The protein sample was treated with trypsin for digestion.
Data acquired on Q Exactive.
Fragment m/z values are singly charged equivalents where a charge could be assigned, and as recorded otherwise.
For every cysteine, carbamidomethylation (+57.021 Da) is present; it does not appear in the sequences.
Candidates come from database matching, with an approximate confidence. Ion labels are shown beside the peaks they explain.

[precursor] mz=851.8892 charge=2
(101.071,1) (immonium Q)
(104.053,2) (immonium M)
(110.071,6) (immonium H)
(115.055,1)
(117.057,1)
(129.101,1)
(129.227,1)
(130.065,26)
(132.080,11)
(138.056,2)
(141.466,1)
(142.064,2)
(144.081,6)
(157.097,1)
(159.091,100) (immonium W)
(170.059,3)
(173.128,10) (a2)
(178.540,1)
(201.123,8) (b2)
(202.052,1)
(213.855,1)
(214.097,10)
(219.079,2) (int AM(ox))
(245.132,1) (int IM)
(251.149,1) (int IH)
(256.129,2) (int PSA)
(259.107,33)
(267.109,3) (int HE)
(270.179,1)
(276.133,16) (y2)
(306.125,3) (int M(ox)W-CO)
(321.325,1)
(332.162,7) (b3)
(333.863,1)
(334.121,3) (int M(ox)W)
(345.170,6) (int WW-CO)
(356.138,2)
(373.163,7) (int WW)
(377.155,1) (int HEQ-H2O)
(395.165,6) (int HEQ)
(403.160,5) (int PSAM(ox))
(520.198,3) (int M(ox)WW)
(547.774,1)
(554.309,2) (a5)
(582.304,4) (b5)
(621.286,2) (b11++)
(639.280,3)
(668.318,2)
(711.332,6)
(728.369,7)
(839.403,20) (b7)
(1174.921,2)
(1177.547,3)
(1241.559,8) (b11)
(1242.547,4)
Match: SIMIHEQPSAM(ox)WWA [almost certain, 99%]
Molecular formula: C77H111N19O21S2
Calculated mass: 1701.7643 Da
Error: -0.3 ppm
Intensity explained: 63%
Cleavages seen: 6 of 13
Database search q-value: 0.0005
Neutral mass: 1701.764 Da
Residues the ladder does not order: S1-I2, I4-H5, E6-Q7, P8-M11, W13-A14